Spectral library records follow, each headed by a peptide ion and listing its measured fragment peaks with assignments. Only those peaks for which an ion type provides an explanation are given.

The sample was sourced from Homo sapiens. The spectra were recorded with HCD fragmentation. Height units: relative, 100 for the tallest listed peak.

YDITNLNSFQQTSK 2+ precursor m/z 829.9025
120.08 5 F immonium
129.10 10 y1-H2O
130.09 4 y1-NH3
136.08 36 Y immonium
147.11 12 y1
197.13 5 IT-H2O internal
215.14 9 IT internal
216.10 26 TN internal
216.13 6 y2-H2O
234.15 12 y2
251.10 8 a2
279.10 52 b2
329.18 9 ITN internal
335.19 38 y3
392.18 19 b3
445.24 7 y4-H2O
446.22 7 y4-NH3
463.25 25 y4
475.22 21 b4-H2O
573.30 9 y5-H2O
574.28 26 y5-NH3
591.31 27 y5
720.35 9 b6
738.38 34 y6
825.41 61 y7
922.42 20 y8-NH3
939.45 100 y8
1052.55 48 y9
1166.58 43 y10
1267.62 36 y11
Conf.: secure

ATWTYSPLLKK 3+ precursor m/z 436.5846
129.10 75 y1-H2O
130.09 15 y1-NH3
136.08 41 Y immonium
145.10 58 a2
147.11 28 y1
155.08 7 b2-H2O
159.09 100 W immonium
173.09 36 b2
257.20 5 y2-H2O
275.21 17 y2
298.18 4 SPL internal
299.72 17 y5^2
324.23 9 PLL internal
343.24 4 y6^2
388.29 19 y3
411.26 7 SPLL internal
424.76 5 y7^2
442.21 4 b4-H2O
452.32 5 PLLK internal
461.24 5 YSPL internal
466.29 7 y8-H2O^2
475.29 8 y8^2
501.38 10 y4
559.82 8 y9-NH3^2
568.33 5 y9^2
598.43 36 y5
685.46 37 y6
848.53 28 y7
949.57 23 y8
Conf.: secure

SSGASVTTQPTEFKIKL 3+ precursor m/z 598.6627
129.07 27 GA internal
145.06 7 SG internal
147.08 51 a2
157.06 20 b2-H2O
159.08 5 AS internal
159.11 29 SV-CO internal
171.11 9 PT-CO internal
173.13 6 VT-CO internal
175.07 36 b2
175.11 4 TT-CO internal
185.09 11 TT-H2O internal
187.11 15 SV internal
198.09 9 SGA-H2O internal
199.11 5 PT internal
201.12 10 VT internal
203.10 7 TT internal
212.10 5 TQ-H2O internal
214.08 51 b3-H2O
216.10 15 SGA internal
230.11 15 TQ internal
232.09 28 b3
242.19 8 y2-H2O
260.20 27 y2
270.14 5 SVT-H2O internal
275.14 15 a4
276.17 9 FK internal
285.12 8 b4-H2O
288.16 7 SVT internal
303.13 14 b4
313.15 11 TTQ-H2O internal
331.16 7 TTQ internal
372.15 5 b5-H2O
373.28 5 y3
471.22 7 b6-H2O
475.22 10 PTEF internal
479.79 6 y8-NH3^2
488.30 22 y8^2
501.37 7 y4
543.32 10 y9-H2O^2
543.82 13 y9-NH3^2
572.27 5 b7-H2O
602.85 6 y10^2
603.31 21 PTEFK internal
648.45 12 y5
653.37 21 y11^2
716.40 32 PTEFKI internal
746.42 10 y13^2
777.50 8 y6
810.46 11 y15^2
878.54 9 y7
957.57 9 y8-H2O
975.59 100 y8
1204.70 12 y10
1305.74 14 y11
Conf.: secure

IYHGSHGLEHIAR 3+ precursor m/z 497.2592
136.08 100 Y immonium
158.09 6 y1-NH3
167.09 8 HG-CO internal
175.12 54 y1
195.09 51 HG internal
223.15 7 HI-CO internal
225.10 12 SH internal
246.16 38 y2
248.65 38 y4^2
249.10 8 EH-H2O internal
249.16 65 a2
251.15 11 HI internal
264.11 12 HGS-H2O internal
267.11 8 EH internal
273.13 20 YH-CO internal
277.15 7 b2
282.12 33 HGS internal
301.13 52 YH internal
304.17 7 y5-H2O^2
313.17 9 y5^2
339.14 13 GSHG internal
348.17 7 b6^2
358.15 7 YHG internal
359.24 58 y3
376.68 17 b7^2
380.19 6 LEH internal
396.20 9 b3-H2O
398.23 17 y7^2
405.21 90 y11^3
405.54 95 y11^3 iso1
414.22 19 b3
419.18 9 HGSH internal
433.22 5 b8^2
437.21 8 HGLE internal
459.57 16 y12^3
459.90 19 y12^3 iso1
466.76 45 y8^2
479.27 7 y4-NH3
510.27 16 y9^2
529.78 9 y10-H2O^2
530.28 10 y10-H2O^2 iso1
538.78 67 y10^2
598.31 13 y11-H2O^2
598.81 13 y11-H2O^2 iso1
607.31 72 y11^2
607.81 73 y11^2 iso1
625.34 74 y5
688.85 11 y12^2
689.35 15 y12^2 iso1
738.42 24 y6
752.35 8 b7
795.45 100 y7
932.51 26 y8
1019.54 20 y9
1076.56 38 y10
Conf.: secure

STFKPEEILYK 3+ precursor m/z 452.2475
120.08 10 F immonium
129.10 100 y1-H2O
130.09 12 y1-NH3
136.08 15 Y immonium
147.11 11 y1
161.09 26 a2
189.09 15 b2
199.11 2 PE-CO internal
227.10 3 PE internal
276.17 10 FK internal
310.18 17 y2
356.15 18 PEE internal
423.26 11 y3
446.24 12 y7^2
469.23 15 PEEI internal
510.29 4 y8^2
510.79 5 y8^2 iso1
536.35 10 y4
582.32 10 PEEIL internal
745.38 4 PEEILY internal
891.48 73 y7
Conf.: secure